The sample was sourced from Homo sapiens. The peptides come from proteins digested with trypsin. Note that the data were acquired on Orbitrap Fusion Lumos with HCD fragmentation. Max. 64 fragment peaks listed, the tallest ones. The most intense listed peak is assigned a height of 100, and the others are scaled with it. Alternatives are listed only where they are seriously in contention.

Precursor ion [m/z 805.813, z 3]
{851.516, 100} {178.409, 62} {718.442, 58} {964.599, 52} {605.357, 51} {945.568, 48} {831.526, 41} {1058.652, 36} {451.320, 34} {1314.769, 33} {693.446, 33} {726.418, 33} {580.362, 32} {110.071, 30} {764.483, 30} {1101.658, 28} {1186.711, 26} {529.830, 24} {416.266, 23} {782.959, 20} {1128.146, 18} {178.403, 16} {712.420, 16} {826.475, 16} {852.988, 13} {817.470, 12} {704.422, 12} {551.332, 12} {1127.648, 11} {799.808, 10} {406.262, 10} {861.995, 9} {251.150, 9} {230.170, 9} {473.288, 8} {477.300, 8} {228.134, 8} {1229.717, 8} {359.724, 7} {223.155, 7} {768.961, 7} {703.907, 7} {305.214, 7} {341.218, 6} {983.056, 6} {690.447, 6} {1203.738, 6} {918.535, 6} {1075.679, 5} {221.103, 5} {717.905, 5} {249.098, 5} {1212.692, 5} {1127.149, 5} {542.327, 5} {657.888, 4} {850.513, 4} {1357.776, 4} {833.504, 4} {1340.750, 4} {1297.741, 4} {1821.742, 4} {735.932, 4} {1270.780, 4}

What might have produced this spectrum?
[+304.2071]-TAQILNLQQHLSALEK[+304.2071] (0.99)

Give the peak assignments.
mz,ion
110.07,imm H
223.16,HL-CO internal
228.13,LN internal
251.15,HL internal
305.21,cleaved tag
341.22,ILN internal
406.26,b1
451.32,y1
477.30,b2
542.33,y7-H2O 2+
551.33,y7 2+
580.36,y2
605.36,b3
690.45,a4
693.45,y3
717.91,b10-NH3 2+
718.44,b4
726.42,b10 2+
735.93,y10 2+
764.48,y4
782.96,b11 2+
799.81,precursor-H2O 3+
817.47,b12-H2O 2+
826.48,b12 2+
831.53,b5
833.50,y5-H2O
851.52,y5
852.99,b13-H2O 2+
862.00,b13 2+
918.54,b14 2+
945.57,b6
964.60,y6
983.06,b15 2+
1058.65,b7
1101.66,y7
1186.71,b8
1212.69,y8-NH3
1229.72,y8
1297.74,b9-NH3
1314.77,b9
1340.75,y9-NH3
1357.78,y9

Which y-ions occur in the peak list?
y1, y2, y3, y4, y5, y6, y7, y8, y9 and y10.

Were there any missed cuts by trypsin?
Zero.